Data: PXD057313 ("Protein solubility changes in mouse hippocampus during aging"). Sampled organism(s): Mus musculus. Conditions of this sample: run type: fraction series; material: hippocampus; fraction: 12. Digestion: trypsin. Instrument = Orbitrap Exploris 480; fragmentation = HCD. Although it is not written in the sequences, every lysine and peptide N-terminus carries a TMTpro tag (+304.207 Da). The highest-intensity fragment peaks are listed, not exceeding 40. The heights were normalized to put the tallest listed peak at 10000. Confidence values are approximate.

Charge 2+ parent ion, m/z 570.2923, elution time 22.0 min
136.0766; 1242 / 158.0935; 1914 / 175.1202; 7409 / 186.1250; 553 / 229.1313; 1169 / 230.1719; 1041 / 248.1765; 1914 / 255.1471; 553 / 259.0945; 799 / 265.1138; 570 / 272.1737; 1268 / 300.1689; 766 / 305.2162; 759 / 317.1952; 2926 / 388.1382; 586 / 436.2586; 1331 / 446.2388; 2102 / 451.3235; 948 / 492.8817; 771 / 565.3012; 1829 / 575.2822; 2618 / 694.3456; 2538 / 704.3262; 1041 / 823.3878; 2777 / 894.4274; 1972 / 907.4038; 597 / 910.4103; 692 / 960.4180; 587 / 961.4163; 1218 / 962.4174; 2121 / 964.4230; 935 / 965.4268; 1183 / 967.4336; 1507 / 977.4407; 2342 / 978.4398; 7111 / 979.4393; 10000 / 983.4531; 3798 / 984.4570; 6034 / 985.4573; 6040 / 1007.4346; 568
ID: MEEEAAR (firm, 99%)
Theoretical neutral mass: 1138.5613 Da
Mass error: +7.7 ppm
Intensity explained: 37%
Backbone bonds with an ion: 6 of 6
Species: Mus musculus
Residues whose order the peaks leave open: none
Fragment ions: 175.1202 y1+, 317.1952 y3+, 823.3878 b4+, 575.2822 y5+, 694.3456 b3+, 446.2388 y4+, 894.4274 b5+, 158.0935 y1-NH3+, 565.3012 b2+, 436.2586 b1+, 229.1313 y2-NH3+, 704.3262 y6+, 300.1689 y3-NH3+, 305.2162 intact tag, 388.1382 EEE internal